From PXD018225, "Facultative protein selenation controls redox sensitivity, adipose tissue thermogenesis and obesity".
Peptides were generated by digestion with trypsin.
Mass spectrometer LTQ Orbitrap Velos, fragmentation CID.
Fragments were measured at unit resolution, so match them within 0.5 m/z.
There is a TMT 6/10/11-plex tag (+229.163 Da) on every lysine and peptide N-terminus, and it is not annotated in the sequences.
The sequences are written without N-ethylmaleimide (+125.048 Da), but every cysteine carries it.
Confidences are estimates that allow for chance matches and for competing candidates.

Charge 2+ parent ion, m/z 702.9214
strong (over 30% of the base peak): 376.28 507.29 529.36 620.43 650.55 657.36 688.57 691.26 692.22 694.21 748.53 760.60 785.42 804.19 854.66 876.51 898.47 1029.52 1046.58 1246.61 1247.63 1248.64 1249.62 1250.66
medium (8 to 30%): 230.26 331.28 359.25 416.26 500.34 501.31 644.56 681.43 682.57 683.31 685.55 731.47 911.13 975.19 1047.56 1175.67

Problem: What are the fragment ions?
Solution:
376.28,y1
507.29,y2
620.43,y3
748.53,y4
876.51,y5
1046.58,y7
359.25,b1
416.26,b2
529.36,b3
657.36,b4
785.42,b5
898.47,b6
1029.52,b7
731.47,y4-NH3
331.28,a1
501.31,a3
694.21,parent-H2O++
1047.56,y7 M+1

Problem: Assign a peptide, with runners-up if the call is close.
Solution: EGLQQLMK
Certainty: high

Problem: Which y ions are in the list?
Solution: y1, y2, y3, y4, y5 and y7.

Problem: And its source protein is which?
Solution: Protein Niban 1 (Niban1, Q3UW53), residues 390 to 397.